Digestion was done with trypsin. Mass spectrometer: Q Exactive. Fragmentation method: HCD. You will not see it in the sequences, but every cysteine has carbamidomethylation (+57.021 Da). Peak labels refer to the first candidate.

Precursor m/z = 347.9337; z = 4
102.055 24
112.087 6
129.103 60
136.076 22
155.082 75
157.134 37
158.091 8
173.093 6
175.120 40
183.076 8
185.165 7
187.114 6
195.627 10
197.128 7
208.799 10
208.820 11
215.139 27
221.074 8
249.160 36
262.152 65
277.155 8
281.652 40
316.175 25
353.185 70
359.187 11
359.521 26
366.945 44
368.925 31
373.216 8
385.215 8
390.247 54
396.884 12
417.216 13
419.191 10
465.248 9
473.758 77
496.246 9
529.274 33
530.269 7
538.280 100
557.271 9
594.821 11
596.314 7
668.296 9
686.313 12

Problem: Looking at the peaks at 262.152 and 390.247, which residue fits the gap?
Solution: Peak-to-peak difference 128.095; matches lysine (K), residue mass 128.095.

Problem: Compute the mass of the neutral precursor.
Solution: Mass (neutral) 1387.706 Da, computed as (m/z − 1.00728) × 4.

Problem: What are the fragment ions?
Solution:
102.055 → a1
112.087 → imm R-NH3
158.091 → y1-NH3
173.093 → a2
175.120 → y1
183.076 → b2-H2O
187.114 → y3-NH3^2
195.627 → y3^2
262.152 → y2
281.652 → y5^2
316.175 → y8^3
359.187 → y9^3
390.247 → y3
396.884 → y10^3
417.216 → y7^2
465.248 → y8-NH3^2
473.758 → y8^2
529.274 → y9-H2O^2
538.280 → y9^2
594.821 → y10^2

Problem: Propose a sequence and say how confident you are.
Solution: EALELRDGDKSR, near certain, 99%

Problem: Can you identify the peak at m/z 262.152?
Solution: It is y2 at m/z 262.152: the last 2 residues (SR), charge 1+.

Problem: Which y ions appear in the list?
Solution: y1, y2, y3, y5, y7, y8, y9 and y10.

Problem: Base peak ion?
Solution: You are looking at y9^2 at m/z 538.280, which corresponds to the last 9 residues (ELRDGDKSR), charge 2+.